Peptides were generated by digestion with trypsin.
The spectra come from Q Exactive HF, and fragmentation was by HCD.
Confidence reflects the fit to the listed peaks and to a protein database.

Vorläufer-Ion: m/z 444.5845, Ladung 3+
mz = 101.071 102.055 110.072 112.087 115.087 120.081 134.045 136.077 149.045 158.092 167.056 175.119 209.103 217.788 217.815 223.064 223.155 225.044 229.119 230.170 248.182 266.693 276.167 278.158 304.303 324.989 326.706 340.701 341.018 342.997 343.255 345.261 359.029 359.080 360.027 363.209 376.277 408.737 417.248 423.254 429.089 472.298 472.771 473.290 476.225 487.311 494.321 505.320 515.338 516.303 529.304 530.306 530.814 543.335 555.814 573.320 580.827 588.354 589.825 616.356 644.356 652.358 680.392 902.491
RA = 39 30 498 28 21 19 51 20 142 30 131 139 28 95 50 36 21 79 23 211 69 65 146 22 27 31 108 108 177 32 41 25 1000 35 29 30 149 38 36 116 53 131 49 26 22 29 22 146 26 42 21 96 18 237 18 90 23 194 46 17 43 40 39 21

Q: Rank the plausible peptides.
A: (tmt)-LEAHM(ox)EK(tmt) (confidence 99%)

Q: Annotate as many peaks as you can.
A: immonium H at 110.072; b3 at 543.335; whole tag at 230.170; y3-CH4SO at 588.354; y1 at 376.277; y2 at 505.320; b2 at 472.298; parent-CH4SO+++ at 423.254; b4++ at 340.701; b1 at 343.255; y3 at 652.358; b4 at 680.392; immonium E at 102.055; y2-H2O at 487.311; a3 at 515.338

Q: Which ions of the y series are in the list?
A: y1, y2 and y3.

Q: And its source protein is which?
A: Hook microtubule-tethering protein 1 (Hook1, A0ABK0LH30), residues 555 to 561; number of other genes with the same peptide: 1.